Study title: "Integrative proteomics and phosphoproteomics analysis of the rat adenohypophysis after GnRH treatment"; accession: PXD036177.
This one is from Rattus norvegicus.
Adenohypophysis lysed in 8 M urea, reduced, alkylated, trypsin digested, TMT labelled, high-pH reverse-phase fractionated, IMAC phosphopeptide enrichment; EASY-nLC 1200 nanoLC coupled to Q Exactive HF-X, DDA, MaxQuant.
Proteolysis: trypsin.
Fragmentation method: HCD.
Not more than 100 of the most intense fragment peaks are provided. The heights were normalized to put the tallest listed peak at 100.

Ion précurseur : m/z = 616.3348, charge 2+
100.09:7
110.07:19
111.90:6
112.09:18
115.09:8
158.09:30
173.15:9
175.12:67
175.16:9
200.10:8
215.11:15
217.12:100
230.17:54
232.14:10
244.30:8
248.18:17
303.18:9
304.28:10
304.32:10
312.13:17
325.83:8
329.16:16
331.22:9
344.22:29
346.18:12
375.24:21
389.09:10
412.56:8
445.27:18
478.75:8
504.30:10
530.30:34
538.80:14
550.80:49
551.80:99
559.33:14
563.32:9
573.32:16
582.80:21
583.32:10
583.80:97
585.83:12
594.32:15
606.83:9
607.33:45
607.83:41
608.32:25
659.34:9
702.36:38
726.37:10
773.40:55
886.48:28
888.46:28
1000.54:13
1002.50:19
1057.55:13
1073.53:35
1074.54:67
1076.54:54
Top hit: [TMT6plex]-NTQEAINGR
Probability correct: 99%
Calculated monoisotopic mass: 1230.6520 Da; Precursor mass error: +2.5 ppm; Matched intensity: 40%; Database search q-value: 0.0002; Protein: Inter alpha-trypsin inhibitor, heavy chain 4 (Itih4, F7EYF5); Measured neutral mass: 1230.655 Da
Fragment annotation: immonium R-17 112.09, y1-17 158.09, y1 175.12, y2-17 215.11, cleaved tag 230.17, y2 232.14, y3-17 329.16, b1 344.22, y3 346.18, b2 445.27, y5 530.30, b3 573.32, parent-18^2 607.33, parent-17^2 607.83, y6 659.34, b4 702.36, b5 773.40, b6 886.48, y8 888.46, b7 1000.54, b8 1057.55